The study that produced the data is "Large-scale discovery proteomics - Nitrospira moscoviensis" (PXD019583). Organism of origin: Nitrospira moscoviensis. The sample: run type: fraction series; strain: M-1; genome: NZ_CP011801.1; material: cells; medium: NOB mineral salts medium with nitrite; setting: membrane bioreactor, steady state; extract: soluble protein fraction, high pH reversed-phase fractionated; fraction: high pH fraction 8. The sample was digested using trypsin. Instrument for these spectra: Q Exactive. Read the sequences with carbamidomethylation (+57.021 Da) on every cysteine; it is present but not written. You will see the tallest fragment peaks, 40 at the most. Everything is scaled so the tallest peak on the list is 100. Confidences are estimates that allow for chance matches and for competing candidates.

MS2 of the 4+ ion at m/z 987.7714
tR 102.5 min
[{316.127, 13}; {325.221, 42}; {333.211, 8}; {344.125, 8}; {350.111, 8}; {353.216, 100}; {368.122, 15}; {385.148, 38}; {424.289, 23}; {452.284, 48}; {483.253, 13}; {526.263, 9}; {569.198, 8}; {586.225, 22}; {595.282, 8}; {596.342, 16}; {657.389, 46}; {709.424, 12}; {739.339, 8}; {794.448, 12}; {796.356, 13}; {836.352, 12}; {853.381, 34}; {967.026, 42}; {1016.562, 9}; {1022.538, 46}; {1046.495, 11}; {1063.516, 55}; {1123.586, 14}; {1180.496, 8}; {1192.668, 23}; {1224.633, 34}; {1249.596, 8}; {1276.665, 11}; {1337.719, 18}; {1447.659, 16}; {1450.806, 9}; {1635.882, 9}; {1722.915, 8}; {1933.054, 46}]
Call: GPIPMDGANPIWESVPGVVVPLSGQLITTPMHPNISVK
Match probability: 90%
Mods: none
Elemental formula: C179H287N45O51S2
Backbone bonds with an ion: 17 of 37
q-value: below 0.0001
Observed mass: 3947.056 Da
Residues whose order the peaks leave open: G1-A8, P10-I11, E13-V15, P16-V19, P21-L22, G24-Q25, P30-M31, P33-I35, S36-K38
Marked peaks:
[{316.127, 13} int. WE; {325.221, 42} ?; {333.211, 8} y3; {344.125, 8} int. PMD; {350.111, 8} ?; {353.216, 100} int. VPGV; {368.122, 15} ?; {385.148, 38} ?; {424.289, 23} ?; {452.284, 48} int. PGVVV; {483.253, 13} int. PLSGQ; {526.263, 9} int. PIWE; {569.198, 8} ?; {586.225, 22} int. PMDGAN; {595.282, 8} ?; {596.342, 16} ?; {657.389, 46} y6; {709.424, 12} ?; {739.339, 8} b8; {794.448, 12} y7; {796.356, 13} ?; {836.352, 12} b9-NH3; {853.381, 34} b9; {967.026, 42} y18^2+; {1016.562, 9} y19^2+; {1022.538, 46} y9; {1046.495, 11} b11-NH3; {1063.516, 55} b11; {1123.586, 14} y10; {1180.496, 8} ?; {1192.668, 23} y23^2+; {1224.633, 34} y11; {1249.596, 8} b12; {1276.665, 11} ?; {1337.719, 18} y12; {1447.659, 16} b14-H2O; {1450.806, 9} y13; {1635.882, 9} y15; {1722.915, 8} y16; {1933.054, 46} y18]